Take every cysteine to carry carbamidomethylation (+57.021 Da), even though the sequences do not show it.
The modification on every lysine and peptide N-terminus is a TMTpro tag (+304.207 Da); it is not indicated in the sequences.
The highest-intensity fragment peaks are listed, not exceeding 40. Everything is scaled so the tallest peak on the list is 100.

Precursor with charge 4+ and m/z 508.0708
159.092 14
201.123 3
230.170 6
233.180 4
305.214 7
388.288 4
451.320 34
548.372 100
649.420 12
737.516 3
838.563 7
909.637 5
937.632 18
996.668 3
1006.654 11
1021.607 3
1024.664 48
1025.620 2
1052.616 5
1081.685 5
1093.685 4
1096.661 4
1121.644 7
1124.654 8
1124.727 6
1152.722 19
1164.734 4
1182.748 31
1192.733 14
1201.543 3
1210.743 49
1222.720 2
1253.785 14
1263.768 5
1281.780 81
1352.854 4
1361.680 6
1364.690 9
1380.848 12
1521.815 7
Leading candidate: KTVSWAVTPK (confidence 99%)
Mods: only the fixed ones
Theoretical neutral mass: 2028.2553 Da
Precursor mass error: -0.6 ppm
Share of listed intensity explained: 81%
Cleavages seen: 9 of 9
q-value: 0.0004
Residues the ladder does not order: none
Annotation: 159.092 immonium W, 201.123 int(TV), 305.214 intact tag, 451.320 y1, 548.372 y2, 649.420 y3, 737.516 b1, 838.563 b2, 909.637 a3, 937.632 b3, 996.668 a4, 1006.654 b4-18, 1024.664 b4, 1182.748 a5, 1192.733 b5-18, 1210.743 b5, 1253.785 a6, 1263.768 b6-18, 1281.780 b6, 1352.854 a7, 1380.848 b7

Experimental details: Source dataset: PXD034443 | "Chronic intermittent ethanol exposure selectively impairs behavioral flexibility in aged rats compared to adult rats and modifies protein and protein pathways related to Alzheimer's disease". The analysed material came from Rattus norvegicus. Peptides were produced with trypsin as the protease. The mass spectrometer used for acquisition was Q Exactive HF.